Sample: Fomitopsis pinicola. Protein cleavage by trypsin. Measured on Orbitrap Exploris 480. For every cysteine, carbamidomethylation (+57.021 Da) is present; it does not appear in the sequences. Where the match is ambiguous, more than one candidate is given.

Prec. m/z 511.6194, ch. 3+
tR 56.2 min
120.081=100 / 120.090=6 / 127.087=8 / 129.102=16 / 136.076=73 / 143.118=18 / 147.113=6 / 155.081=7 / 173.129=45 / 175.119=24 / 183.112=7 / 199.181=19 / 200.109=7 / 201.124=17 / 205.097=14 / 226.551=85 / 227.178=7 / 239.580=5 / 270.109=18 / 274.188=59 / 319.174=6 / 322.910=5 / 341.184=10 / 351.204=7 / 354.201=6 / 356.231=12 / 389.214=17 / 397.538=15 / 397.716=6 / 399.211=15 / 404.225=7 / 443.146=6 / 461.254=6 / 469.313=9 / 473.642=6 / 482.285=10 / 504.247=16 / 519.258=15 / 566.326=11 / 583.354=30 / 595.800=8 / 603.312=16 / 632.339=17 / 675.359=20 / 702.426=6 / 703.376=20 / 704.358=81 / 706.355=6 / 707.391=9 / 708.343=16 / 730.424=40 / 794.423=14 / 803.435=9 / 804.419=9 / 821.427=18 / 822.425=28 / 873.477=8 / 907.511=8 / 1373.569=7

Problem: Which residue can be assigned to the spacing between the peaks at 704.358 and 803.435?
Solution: The difference is 99.077, which corresponds to valine (V), residue mass 99.068.

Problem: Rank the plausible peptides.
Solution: KGVAINFVTVDDVR
How sure: 99%

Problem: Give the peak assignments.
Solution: 120.081 immonium F | 175.119 y1 | 274.188 y2 | 356.231 b4 | 389.214 y3 | 469.313 b5 | 504.247 y4 | 566.326 b6-NH3 | 583.354 b6 | 603.312 y5 | 702.426 a7 | 704.358 y6 | 730.424 b7 | 803.435 y7

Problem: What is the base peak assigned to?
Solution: The peak at m/z 120.081 is assigned to immonium F, which represents the immonium ion of phenylalanine.